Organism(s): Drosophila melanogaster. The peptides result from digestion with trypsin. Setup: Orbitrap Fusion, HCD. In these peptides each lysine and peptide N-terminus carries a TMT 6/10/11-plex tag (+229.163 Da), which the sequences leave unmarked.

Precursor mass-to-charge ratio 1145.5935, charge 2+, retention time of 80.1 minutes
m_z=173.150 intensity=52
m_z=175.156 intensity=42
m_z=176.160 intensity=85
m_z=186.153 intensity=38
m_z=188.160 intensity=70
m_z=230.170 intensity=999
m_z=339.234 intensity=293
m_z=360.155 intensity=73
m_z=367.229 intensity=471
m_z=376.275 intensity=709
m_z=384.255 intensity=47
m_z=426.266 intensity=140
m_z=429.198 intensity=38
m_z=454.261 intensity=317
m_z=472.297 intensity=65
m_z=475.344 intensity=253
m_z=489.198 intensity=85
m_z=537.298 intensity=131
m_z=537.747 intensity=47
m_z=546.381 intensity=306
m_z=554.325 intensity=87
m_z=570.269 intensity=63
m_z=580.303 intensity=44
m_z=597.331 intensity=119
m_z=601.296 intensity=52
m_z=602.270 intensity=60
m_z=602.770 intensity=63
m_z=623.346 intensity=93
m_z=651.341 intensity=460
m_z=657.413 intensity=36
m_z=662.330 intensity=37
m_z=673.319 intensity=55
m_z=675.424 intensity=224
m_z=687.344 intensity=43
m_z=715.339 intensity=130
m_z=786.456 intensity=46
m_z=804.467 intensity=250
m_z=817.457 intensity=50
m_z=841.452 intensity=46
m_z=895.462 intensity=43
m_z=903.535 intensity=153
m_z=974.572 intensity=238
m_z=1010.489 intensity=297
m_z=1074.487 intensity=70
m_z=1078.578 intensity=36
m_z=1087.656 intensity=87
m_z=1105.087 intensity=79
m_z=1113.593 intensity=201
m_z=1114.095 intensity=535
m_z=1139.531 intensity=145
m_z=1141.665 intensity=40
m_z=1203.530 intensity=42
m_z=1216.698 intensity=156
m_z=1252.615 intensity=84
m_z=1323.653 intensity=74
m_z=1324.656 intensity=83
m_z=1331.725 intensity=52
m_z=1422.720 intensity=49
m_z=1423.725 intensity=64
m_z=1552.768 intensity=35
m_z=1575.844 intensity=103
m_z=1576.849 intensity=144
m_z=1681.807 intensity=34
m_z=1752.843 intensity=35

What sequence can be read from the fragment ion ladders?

The neutral mass is 2289.172 Da for the 2+ precursor at m/z 1145.5935.

y series (read from the C-terminus; start 19.018, water plus a proton):
y1 376.275: +357.257 = K(+229.16)
y2 475.344: +99.069 = V
y3 546.381: +71.037 = A
y4 675.424: +129.043 = E
y5 804.467: +129.043 = E
y6 903.535: +99.068 = V
y7 974.572: +71.037 = A
y8 1087.656: +113.084 = L/I
y9 1216.698: +129.042 = E
y10 1331.725: +115.027 = D
y12 1575.844: +244.119 = a gap, perhaps F + P, or L/I + M
From the end of the y ladder to the whole peptide (MH+): 714.34 = a stretch that the mass alone does not identify

In the b series, reading runs from the N-terminus and begins at a proton (1.007):
b1 367.229: +366.222 = H with the terminal +229.16
b2 454.261: +87.032 = S
b3 601.296: +147.035 = M(+15.99)
b4 715.339: +114.043 = N
b 1074.487: +359.148 = a stretch that the mass alone does not identify
b 1203.530: +129.043 = E

So far the sequence reads HSM[+15.9949]N[244.119 Da]DELAVEEAVK, with masses in place of the unread parts. Leu and Ile weigh the same, so both are written L.

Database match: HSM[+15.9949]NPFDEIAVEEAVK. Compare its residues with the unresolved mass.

- PF: calculated 244.121, observed 244.119
The peptide's calculated mass is 2289.172 Da.

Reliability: 99%
Interpreted peaks: 230.170 cleaved tag; 339.234 a1; 360.155 int PFD; 367.229 b1; 376.275 y1; 426.266 a2; 429.198 int DEIA; 454.261 b2; 475.344 y2; 489.198 int PFDE; 537.298 b3-CH4SO; 546.381 y3; 601.296 b3; 602.270 b8++; 602.770 b8++ isotope; 651.341 b4-CH4SO; 657.413 y4-H2O; 673.319 int PFDEIA; 675.424 y4; 687.344 a4; 715.339 b4; 786.456 y5-H2O; 804.467 y5; 895.462 b6-CH4SO; 903.535 y6; 974.572 y7; 1010.489 b7-CH4SO; 1074.487 b7; 1087.656 y8; 1113.593 precursor-CH4SO++; 1139.531 b8-CH4SO; 1203.530 b8; 1216.698 y9; 1252.615 b9-CH4SO; 1323.653 b10-CH4SO; 1324.656 b10-CH4SO isotope; 1331.725 y10; 1422.720 b11-CH4SO; 1423.725 b11-CH4SO isotope; 1575.844 y12; 1576.849 y12 isotope